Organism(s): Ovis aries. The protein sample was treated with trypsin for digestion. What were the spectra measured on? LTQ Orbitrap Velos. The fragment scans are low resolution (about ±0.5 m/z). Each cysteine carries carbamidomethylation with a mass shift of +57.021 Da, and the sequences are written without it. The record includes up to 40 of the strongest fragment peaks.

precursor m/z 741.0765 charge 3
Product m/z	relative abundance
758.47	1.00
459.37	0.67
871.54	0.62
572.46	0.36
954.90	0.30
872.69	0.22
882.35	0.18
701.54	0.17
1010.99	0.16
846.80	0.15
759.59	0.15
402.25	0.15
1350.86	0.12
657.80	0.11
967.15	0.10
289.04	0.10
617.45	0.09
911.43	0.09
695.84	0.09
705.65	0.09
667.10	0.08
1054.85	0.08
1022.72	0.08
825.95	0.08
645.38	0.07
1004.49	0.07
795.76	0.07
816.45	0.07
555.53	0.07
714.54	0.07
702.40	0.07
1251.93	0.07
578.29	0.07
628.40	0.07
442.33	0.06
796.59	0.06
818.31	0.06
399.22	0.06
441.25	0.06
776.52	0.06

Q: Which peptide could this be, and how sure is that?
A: LSISETYDLKTVLGELGINR (near certain, 99%)

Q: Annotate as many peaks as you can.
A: y2 289.04 | y3 402.25 | y4-18 441.25 | y4-17 442.33 | y4 459.37 | y5-17 555.53 | y5 572.46 | b11-18^2 617.45 | b12-18^2 667.10 | y6 701.54 | y6+i 702.40 | y13-18^2 705.65 | y13^2 714.54 | y7 758.47 | y7+i 759.59 | b7-18 776.52 | b15-18^2 816.45 | y15^2 846.80 | y8 871.54 | y8+i 872.69 | b16^2 882.35 | y16^2 911.43 | y17^2 954.90 | b18^2 967.15 | b9-18 1004.49 | y18^2 1010.99 | b9 1022.72 | y19^2 1054.85 | b11 1251.93 | b12 1350.86

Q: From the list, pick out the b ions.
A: b9, b11, b12, b16 and b18.

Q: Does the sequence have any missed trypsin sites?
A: 1, C-terminal to K10.

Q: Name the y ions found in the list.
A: y2, y3, y4, y5, y6, y7, y8, y13, y15, y16, y17, y18 and y19.